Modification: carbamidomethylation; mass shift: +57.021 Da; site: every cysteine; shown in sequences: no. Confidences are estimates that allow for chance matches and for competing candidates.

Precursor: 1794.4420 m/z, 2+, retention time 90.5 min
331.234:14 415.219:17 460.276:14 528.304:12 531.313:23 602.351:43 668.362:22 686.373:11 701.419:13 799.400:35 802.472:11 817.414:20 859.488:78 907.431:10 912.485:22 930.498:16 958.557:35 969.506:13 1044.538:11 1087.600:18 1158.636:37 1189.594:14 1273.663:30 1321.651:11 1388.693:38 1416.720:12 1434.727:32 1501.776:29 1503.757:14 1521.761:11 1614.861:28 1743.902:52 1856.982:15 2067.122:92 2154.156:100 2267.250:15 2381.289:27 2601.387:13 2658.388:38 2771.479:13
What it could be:
1. ATELLGTMLGGYNISPLIELLDDAEVGTVAAEALK (prob. 99%)
PTMs: none; Elemental formula: C159H263N37O54S; Calculated monoisotopic mass: 3586.8692 Da; Matched intensity: 99%; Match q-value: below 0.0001; Source protein: Aconitate hydratase B (acnB, Q0K3Q9); Organism: Cupriavidus necator; Precursor neutral mass: 3586.869 Da; Residues the ladder does not order: A1-L4, G6-T7, P16-L17, A33-K35
Matched peaks: 2154.156 y21 | 2067.122 y20 | 859.488 y9 | 1743.902 y17 | 602.351 y6 | 2658.388 y26 | 1388.693 y14 | 1158.636 y12 | 958.557 y10 | 799.400 b8-H2O | 1434.727 b14 | 1273.663 y13 | 1501.776 y15 | 1614.861 y16 | 2381.289 y23 | 531.313 y5 | 668.362 b7-H2O | 912.485 b9-H2O | 817.414 b8 | 1087.600 y11 | 415.219 b4 | 930.498 b9 | 2267.250 y22 | 1856.982 y18 | 1189.594 b12-H2O | 1503.757 b15-H2O | 331.234 y3 | 460.276 y4 | 701.419 y7 | 2771.479 y27 | 969.506 b10-H2O | 2601.387 y25 | 1416.720 b14-H2O | 528.304 b5 | 686.373 b7 | 1044.538 b11 | 802.472 y8 | 1521.761 b15 | 1321.651 b13

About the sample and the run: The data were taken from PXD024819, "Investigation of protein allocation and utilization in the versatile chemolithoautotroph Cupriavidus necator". The origin of the sample is Cupriavidus necator H16. Sample conditions: strain: H16 (DSM 428); genome: GCA_000009285.2; material: whole cells; setting: chemostat steady state; medium: minimal medium, ammonium limitation (fructose carbon source); dilution rate: 0.25 per hour. The protein sample was treated with trypsin for digestion. The mass spectrometer used was Q Exactive HF, with HCD as the fragmentation method.